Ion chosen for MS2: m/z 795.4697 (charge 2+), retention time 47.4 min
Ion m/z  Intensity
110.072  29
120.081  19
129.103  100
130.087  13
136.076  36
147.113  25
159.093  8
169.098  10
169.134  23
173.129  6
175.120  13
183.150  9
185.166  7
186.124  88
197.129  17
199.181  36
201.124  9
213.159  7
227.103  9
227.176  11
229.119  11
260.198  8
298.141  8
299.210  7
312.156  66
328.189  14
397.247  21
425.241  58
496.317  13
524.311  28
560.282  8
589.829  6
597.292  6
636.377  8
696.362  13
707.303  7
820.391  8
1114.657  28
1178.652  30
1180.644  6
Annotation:
* 147.113 = y1 +K
* 260.198 = y2 +L
* 1178.652 = y10
* 589.829 = y10^2
* 227.176 = b2 +LI
* 129.103 = y1-18
* 130.087 = y1-17
* 1114.657 = y10-64
* 199.181 = a2
* 298.141 = internal PEA
* 299.210 = internal IGK
* 136.076 = imm. Y
Best hit: LIGKPEAYVM(+15.99)IVLK (confidence 0.90)
PTMs: oxidation on M10
Molecular formula: C75H128N16O19S
Theoretical neutral mass: 1588.9262 Da
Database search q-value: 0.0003
Observed mass: 1588.925 Da

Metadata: Digested with trypsin. Which fragmentation method? HCD.